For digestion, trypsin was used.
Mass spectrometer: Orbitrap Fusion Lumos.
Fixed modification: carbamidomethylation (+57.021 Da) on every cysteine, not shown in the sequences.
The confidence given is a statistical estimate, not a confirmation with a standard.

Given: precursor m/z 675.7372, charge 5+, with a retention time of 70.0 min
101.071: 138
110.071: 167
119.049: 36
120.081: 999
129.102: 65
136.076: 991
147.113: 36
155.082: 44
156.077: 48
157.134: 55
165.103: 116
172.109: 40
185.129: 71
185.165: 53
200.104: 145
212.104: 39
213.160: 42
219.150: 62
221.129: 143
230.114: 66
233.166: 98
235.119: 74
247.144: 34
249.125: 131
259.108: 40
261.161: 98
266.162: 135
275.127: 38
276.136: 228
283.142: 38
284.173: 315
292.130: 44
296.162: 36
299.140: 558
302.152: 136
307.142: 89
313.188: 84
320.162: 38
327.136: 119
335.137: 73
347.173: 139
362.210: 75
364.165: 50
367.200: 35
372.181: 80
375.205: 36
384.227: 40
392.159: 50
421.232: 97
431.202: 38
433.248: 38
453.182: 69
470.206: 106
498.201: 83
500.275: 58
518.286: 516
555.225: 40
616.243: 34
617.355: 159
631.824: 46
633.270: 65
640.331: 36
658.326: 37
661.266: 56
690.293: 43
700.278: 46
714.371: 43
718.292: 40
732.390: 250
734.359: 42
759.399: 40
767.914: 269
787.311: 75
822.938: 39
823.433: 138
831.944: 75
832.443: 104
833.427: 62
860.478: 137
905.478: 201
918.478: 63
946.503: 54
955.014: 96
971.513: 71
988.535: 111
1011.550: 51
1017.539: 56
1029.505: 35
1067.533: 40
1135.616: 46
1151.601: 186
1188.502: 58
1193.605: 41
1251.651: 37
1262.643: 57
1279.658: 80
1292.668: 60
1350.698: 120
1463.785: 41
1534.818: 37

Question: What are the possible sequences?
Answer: YYGGGYGSTQATFLVFQALAQYQKDVPHHK
P(correct): 99%

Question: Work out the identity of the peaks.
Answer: 101.071: immonium Q; 110.071: immonium H; 120.081: immonium F; 129.102: y1-H2O+; 136.076: immonium Y; 147.113: y1+; 157.134: internal AL-CO; 172.109: internal QA-CO; 185.129: internal AL; 185.165: internal LV-CO; 200.104: internal QA; 212.104: internal TQ-H2O; 213.160: internal LV; 219.150: internal VF-CO; 221.129: internal TF-CO; 230.114: internal TQ; 233.166: internal FL-CO; 235.119: internal PH; 247.144: internal VF; 249.125: internal TF; 261.161: internal FL; 266.162: y2-H2O+; 275.127: internal HH; 276.136: internal FQ; 284.173: y2+; 292.130: internal QY; 299.140: a2+; 302.152: internal ATF-H2O; 313.188: internal QAL; 320.162: internal ATF; 327.136: b2+; 335.137: internal YGGG; 347.173: internal FQA; 362.210: internal TFL; 372.181: internal PHH; 375.205: internal VFQ; 384.227: internal QALA; 421.232: y3+; 433.248: internal ATFL; 470.206: a5+; 498.201: b5+; 500.275: y4-H2O+; 518.286: y4+; 617.355: y5+; 631.824: y10-NH3++; 633.270: a6+; 640.331: y10++; 661.266: b6+; 690.293: a7+; 700.278: b7-H2O+; 714.371: y6-H2O+; 718.292: b7+; 732.390: y6+; 759.399: y13-NH3++; 767.914: y13++; 787.311: b8-H2O+; 822.938: y14-H2O++; 823.433: y14-NH3++; 831.944: y14++; 832.443: y14++ 13C; 860.478: y7+; 905.478: y15++; 946.503: y16-NH3++; 955.014: y16++; 971.513: y8-NH3+; 988.535: y8+; 1011.550: y17++; 1135.616: y19++; 1151.601: y9+; 1188.502: b12-H2O+; 1262.643: y10-NH3+; 1279.658: y10+; 1350.698: y11+; 1463.785: y12+; 1534.818: y13+